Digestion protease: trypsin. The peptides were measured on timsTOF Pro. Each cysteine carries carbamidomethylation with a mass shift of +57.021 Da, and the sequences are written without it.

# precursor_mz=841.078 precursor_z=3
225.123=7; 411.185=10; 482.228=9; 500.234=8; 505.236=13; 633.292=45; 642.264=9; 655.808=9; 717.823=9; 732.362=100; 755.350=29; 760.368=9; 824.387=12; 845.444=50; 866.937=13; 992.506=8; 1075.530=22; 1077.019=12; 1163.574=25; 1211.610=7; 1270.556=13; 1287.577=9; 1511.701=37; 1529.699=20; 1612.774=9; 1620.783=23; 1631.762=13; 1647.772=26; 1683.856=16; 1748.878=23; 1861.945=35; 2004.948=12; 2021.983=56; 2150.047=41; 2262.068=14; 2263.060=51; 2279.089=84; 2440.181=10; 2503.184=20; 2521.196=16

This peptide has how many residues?
A total of 22 residues.

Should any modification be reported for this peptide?
Yes, it is modified: oxidation on M12.

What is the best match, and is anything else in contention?
1) EIEGACIKPNVM[+15.9949]NGFIVQSNER (99%)

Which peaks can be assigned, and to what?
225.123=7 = b2-H2O; 411.185=10 = b4-H2O; 482.228=9 = b5-H2O; 500.234=8 = b5; 505.236=13 = y4; 633.292=45 = y5; 642.264=9 = b6-H2O; 655.808=9 = y11++; 717.823=9 = unassigned; 732.362=100 = y6; 755.350=29 = unassigned; 760.368=9 = y20+++; 824.387=12 = unassigned; 845.444=50 = y7; 866.937=13 = unassigned; 992.506=8 = y8; 1075.530=22 = y19++; 1077.019=12 = unassigned; 1163.574=25 = y10; 1211.610=7 = b11; 1270.556=13 = unassigned; 1287.577=9 = unassigned; 1511.701=37 = b14-H2O; 1529.699=20 = b14; 1612.774=9 = b15-CH4SO; 1620.783=23 = y14; 1631.762=13 = unassigned; 1647.772=26 = unassigned; 1683.856=16 = unassigned; 1748.878=23 = y15; 1861.945=35 = y16; 2004.948=12 = y17-NH3; 2021.983=56 = y17; 2150.047=41 = y19; 2262.068=14 = y20-NH3; 2263.060=51 = unassigned; 2279.089=84 = y20; 2440.181=10 = unassigned; 2503.184=20 = unassigned; 2521.196=16 = precursor